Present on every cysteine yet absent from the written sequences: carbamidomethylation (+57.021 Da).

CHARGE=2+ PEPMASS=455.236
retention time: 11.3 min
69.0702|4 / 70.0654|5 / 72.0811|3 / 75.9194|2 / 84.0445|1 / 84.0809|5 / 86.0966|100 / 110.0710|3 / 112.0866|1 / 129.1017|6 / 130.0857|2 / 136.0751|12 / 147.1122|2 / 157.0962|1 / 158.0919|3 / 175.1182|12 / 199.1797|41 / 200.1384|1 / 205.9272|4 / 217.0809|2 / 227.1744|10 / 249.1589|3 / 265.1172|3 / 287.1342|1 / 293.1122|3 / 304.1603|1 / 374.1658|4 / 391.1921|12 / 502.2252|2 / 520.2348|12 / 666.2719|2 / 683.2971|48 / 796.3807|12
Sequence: ILYESQ(+0.98)R (firm)
Cleavages seen: 6 of 6; Protein's organism: Mus musculus; Measured neutral mass: 908.457 Da; Stretches of unproven order: none
Ions assigned:
- 175.1182: y1
- 304.1603: y2
- 391.1921: y3
- 520.2348: y4
- 683.2971: y5
- 796.3807: y6
- 227.1744: b2
- 158.0919: y1-NH3
- 287.1342: y2-NH3
- 374.1658: y3-NH3
- 502.2252: y4-H2O
- 666.2719: y5-NH3
- 199.1797: a2
- 217.0809: internal-ES
- 265.1172: internal-YE-CO
- 293.1122: internal-YE
- 84.0445: E-H2O immonium
- 86.0966: L/I immonium
- 112.0866: R-NH3 immonium
- 136.0751: Y immonium

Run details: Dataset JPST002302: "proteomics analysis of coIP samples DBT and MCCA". The sample was taken from Mus musculus. Conditions of this sample: treatment: anti-DBT antibody pull-down. Proteolytic enzyme: trypsin. Fragmentation by HCD; spectra measured on Q Exactive.